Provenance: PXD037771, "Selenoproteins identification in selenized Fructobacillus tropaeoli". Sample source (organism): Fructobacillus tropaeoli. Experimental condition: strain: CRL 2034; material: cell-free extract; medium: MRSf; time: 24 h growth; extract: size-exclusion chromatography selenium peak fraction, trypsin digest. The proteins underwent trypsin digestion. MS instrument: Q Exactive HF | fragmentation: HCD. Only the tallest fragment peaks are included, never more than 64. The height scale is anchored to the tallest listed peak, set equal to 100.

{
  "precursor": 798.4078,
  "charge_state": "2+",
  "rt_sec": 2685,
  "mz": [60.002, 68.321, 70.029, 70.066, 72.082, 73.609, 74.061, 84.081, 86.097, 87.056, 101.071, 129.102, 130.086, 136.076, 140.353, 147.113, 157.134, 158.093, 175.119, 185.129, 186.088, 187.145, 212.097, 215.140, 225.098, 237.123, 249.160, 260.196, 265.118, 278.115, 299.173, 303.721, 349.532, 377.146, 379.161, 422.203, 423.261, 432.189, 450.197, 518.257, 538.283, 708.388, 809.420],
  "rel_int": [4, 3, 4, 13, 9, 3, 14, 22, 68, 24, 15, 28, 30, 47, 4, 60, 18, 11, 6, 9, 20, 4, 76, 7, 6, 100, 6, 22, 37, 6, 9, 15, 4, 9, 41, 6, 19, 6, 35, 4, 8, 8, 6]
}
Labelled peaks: 147.113 (y1); 260.196 (y2); 423.261 (y3); 538.283 (y4); 708.388 (y6); 265.118 (b2); 379.161 (b3); 450.197 (b4); 129.102 (y1-H2O); 130.086 (y1-NH3); 432.189 (b4-H2O); 74.061 (a1); 237.123 (a2); 422.203 (a4); 157.134 (internal AI-CO); 158.093 (internal NA-CO); 185.129 (internal AI); 186.088 (internal NA); 225.098 (internal SH); 278.115 (internal YN); 299.173 (internal NAI); 84.081 (immonium K-NH3); 86.097 (immonium L/I); 87.056 (immonium N); 136.076 (immonium Y)
Peptide: TYNAISHTGLDYLK (confidence 0.99)
Mods: none; Calculated mass: 1594.7991 Da; Precursor mass error: +1.2 ppm; Intensity explained: 77%; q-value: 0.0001; Measured neutral mass: 1594.801 Da; Order taken from the database: T1-Y2, I5-T8, G9-L10